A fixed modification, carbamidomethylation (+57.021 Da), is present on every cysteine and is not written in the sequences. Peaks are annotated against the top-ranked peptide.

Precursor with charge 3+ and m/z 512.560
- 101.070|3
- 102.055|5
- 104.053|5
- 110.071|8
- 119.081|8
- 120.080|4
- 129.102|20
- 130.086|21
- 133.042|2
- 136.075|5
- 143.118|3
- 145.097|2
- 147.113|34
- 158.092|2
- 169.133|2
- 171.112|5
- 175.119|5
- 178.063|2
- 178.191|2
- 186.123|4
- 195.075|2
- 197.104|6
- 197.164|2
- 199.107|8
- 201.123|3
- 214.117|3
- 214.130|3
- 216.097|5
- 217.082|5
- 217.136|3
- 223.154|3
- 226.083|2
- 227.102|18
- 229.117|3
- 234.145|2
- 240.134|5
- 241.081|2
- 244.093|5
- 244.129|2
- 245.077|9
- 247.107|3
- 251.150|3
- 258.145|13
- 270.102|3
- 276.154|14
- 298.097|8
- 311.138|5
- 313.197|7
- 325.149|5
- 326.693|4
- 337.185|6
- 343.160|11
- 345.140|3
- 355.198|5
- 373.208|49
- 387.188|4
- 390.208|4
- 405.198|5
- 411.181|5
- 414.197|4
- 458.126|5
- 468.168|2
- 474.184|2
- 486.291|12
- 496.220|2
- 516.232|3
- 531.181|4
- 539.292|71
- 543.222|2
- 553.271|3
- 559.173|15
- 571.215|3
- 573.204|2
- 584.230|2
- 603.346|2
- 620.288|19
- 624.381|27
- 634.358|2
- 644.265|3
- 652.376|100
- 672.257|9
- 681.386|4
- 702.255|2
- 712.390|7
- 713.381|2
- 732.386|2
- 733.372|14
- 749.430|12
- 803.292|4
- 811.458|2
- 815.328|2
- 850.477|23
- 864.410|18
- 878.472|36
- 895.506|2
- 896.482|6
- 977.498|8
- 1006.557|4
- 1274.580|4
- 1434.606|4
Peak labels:
- 147.113: y1
- 276.154: y2
- 405.198: y3
- 620.288: y5
- 733.372: y6
- 864.410: y7
- 977.498: y8
- 1274.580: y10
- 1434.606: y11
- 559.173: b4
- 672.257: b5
- 803.292: b6
- 129.102: y1-H2O
- 130.086: y1-NH3
- 258.145: y2-H2O
- 387.188: y3-H2O
- 516.232: y4-NH3
- 531.181: a4
- 644.265: a5
- 345.140: int(SQE)
- 411.181: int(CHI)
- 458.126: int(CCH)
- 474.184: int(SQEE)
- 101.070: immonium Q
- 102.055: immonium E
- 104.053: immonium M
- 110.071: immonium H
- 133.042: immonium C(cam)
Suggested sequence: TCCHIMLSQEEK, 99%
Mods: only the fixed ones
Theoretical neutral mass: 1534.6578 Da
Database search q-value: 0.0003
Precursor neutral mass: 1534.658 Da
Residues the ladder does not order: C3-H4, S8-Q9

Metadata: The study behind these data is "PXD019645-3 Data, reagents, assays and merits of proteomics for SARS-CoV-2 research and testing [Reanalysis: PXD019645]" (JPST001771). The sample: material: cells. Digestion protease: trypsin. The mass spectrometer used for acquisition was Orbitrap Fusion Lumos.